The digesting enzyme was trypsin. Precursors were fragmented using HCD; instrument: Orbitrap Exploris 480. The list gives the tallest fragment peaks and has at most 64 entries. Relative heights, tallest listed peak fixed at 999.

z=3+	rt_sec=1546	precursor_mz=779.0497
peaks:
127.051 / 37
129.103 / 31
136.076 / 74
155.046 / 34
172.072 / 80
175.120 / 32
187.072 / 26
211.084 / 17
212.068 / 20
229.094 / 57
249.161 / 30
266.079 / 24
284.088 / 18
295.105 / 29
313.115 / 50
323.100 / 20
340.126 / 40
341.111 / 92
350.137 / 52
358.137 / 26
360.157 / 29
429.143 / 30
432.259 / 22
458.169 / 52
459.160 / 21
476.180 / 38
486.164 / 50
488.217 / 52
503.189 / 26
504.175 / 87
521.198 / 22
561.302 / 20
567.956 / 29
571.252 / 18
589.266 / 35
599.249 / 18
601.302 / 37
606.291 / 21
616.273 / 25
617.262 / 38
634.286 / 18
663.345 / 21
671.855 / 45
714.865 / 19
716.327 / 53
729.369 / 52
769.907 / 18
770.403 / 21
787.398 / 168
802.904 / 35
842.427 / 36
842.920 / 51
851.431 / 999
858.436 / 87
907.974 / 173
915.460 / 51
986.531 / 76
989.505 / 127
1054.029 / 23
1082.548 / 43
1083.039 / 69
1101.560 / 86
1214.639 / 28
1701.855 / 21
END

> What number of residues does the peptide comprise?
It has 20 residues.

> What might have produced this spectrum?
{"GNGEYIPFDQIDKAPEEKER": 0.99}

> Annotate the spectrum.
175.12 is y1; 432.26 is y3; 561.30 is y4; 787.40 is y6; 858.44 is y7; 986.53 is y8; 1101.56 is y9; 1214.64 is y10; 671.86 is y11(2+); 729.37 is y12(2+); 802.90 is y13(2+); 1701.86 is y14; 851.43 is y14(2+); 907.97 is y15(2+); 989.51 is y16(2+); 1054.03 is y17(2+); 172.07 is b2; 229.09 is b3; 358.14 is b4; 521.20 is b5; 634.29 is b6; 663.35 is y11-17(2+); 842.43 is y14-18(2+); 842.92 is y14-17(2+); 155.05 is b2-17; 211.08 is b3-18; 212.07 is b3-17; 340.13 is b4-18; 341.11 is b4-17; 503.19 is b5-18; 504.18 is b5-17; 616.27 is b6-18; 617.26 is b6-17; 606.29 is a6; 187.07 is int GE; 350.14 is int GEY; 360.16 is int PFD; 488.22 is int PFDQ; 601.30 is int PFDQI; 716.33 is int PFDQID; 136.08 is imm. Y

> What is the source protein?
Elongation factor Tu (tuf, A0A4P6HN18, Solidesulfovibrio carbinolicus), residues 40 to 59.